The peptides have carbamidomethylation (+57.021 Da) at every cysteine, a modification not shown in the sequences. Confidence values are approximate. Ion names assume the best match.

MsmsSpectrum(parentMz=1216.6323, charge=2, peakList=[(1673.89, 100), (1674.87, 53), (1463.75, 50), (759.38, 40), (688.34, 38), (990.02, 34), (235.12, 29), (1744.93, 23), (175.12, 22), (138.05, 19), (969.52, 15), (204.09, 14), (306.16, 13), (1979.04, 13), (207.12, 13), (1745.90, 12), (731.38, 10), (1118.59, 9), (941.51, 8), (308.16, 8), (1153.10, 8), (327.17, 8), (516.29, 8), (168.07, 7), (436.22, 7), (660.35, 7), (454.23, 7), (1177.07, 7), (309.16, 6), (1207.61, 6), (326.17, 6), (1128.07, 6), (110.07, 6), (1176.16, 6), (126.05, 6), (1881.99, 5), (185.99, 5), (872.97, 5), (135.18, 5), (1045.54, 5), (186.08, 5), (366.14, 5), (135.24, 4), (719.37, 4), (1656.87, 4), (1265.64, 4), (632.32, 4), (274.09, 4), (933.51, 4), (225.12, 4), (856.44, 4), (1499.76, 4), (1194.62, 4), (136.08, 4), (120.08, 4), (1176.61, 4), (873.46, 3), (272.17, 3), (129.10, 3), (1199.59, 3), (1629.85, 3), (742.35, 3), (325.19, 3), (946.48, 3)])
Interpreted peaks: Imm-H 110.07, Imm-F 120.08, y1 175.12, int(PH-CO) 207.12, b2 225.12, int(PH) 235.12, int(PHA) 306.16, b3-H2O 308.16, int(PTQ-H2O) 309.16, b3 326.17, int(PTQ) 327.17, b4-H2O 436.22, b4 454.23, int(PHAPI) 516.29, int(PTQPHA) 632.32, a6 660.35, b6 688.34, y6 719.37, a7 731.38, b7-NH3 742.35, b7 759.38, b8 856.44, y16^2 872.97, y8 933.51, y17^2 941.51, b9 969.52, y18^2 990.02, y19-NH3^2 1045.54, y10 1118.59, y21^2 1153.10, parent-H2O^2 1207.61, y11 1265.64, y13 1463.75, b14 1499.76, y15-NH3 1656.87, y15 1673.89, y16 1744.93, y17 1881.99, y18 1979.04
Proposed sequence: [+27.9949]-VPTQPHAPIPTFGQTIQTTVDR 85%
Modifications: formylation on the N-terminus | Elemental formula: C108H170N30O34 | Backbone bonds with an ion: 14 of 21 | Species: Homo sapiens | Measured neutral mass: 2431.250 Da | Order taken from the database: P10-T11, G13-Q14, T15-I16, Q17-D21

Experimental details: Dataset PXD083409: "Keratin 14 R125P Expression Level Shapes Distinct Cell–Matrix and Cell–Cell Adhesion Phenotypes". The sample derives from Homo sapiens. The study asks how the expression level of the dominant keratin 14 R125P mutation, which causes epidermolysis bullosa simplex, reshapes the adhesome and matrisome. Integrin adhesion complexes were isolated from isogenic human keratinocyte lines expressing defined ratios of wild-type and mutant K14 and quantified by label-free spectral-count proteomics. Sample conditions: material: integrin adhesion complexes from keratinocytes; time: 72 h culture; extract: DTBP-crosslinked integrin adhesion complex isolation, in-gel trypsin digestion. Digestion enzyme: trypsin. Tandem mass spectra were obtained on Q Exactive HF.